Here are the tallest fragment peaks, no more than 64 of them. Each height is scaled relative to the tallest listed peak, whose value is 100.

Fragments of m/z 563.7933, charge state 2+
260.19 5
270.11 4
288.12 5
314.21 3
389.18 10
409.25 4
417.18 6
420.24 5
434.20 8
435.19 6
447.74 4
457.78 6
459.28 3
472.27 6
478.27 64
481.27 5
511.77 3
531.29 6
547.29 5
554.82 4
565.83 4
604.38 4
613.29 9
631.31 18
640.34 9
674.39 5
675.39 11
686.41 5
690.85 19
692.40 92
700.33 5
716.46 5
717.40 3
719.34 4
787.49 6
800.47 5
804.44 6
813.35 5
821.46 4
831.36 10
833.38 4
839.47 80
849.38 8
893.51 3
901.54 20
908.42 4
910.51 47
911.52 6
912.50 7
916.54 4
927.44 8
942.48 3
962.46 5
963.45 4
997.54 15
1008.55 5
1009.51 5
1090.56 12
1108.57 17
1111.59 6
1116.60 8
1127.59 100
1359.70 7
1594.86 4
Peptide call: ESAFK(hib)SMLK
Confidence in the match: 0.90
Mass error: -1.7 ppm
Share of listed intensity explained: 49%
Backbone bonds with an ion: 6 of 8
From protein: Pre-mRNA-processing factor 40 homolog A (Prpf40a, Q9R1C7)
Observed mass: 1125.572 Da
Stretches of unproven order: S6-M7, L8-K9
Annotated peaks:
260.19: y2
270.11: b3-H2O
288.12: b3
417.18: b4-H2O
420.24: y6++
434.20: b7++
435.19: b4
478.27: y4
631.31: b5-H2O
674.39: y5-H2O
692.40: y5
821.46: y6-H2O
839.47: y6
849.38: b7-H2O
910.51: y7
962.46: b8-H2O
963.45: b8-NH3
997.54: y8

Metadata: Sample organism: Mus musculus. Kidney tissue ground in liquid nitrogen and lysed in 8 M urea with deacetylase inhibitors (NAM, TSA). Proteins reduced with DTT, alkylated with iodoacetamide and digested with trypsin. Lactyl-lysine peptides enriched, analysed by LC-MS/MS on a timsTOF Pro. The sample: material: kidney. The protein sample was treated with trypsin for digestion. Measurements were performed with timsTOF Pro as the instrument. Multiply charged fragments may be listed at their singly charged m/z, since the data were charge-deconvoluted.